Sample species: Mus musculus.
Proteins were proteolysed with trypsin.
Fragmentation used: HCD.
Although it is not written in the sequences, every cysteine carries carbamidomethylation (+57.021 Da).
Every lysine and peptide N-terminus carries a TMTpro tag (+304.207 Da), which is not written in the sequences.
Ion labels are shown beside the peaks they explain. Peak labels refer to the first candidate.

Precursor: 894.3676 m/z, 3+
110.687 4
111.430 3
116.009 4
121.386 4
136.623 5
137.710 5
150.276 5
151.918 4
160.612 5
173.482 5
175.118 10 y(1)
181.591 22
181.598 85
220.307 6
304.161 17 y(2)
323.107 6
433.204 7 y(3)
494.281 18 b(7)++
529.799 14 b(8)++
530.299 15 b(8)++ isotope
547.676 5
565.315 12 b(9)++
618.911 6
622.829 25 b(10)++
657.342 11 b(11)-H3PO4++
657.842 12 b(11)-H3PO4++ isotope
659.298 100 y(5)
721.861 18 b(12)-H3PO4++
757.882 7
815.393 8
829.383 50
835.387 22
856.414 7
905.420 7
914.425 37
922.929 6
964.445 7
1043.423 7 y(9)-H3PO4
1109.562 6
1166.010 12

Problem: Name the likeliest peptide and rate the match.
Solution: RGPAETAAADS(+79.97)EADT(+79.97)DPEEER, probability 99%

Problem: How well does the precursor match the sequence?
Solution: Since the calculated m/z is 894.3694, the error works out to -2.0 ppm.

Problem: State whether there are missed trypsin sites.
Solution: Total missed: 1 (after R1).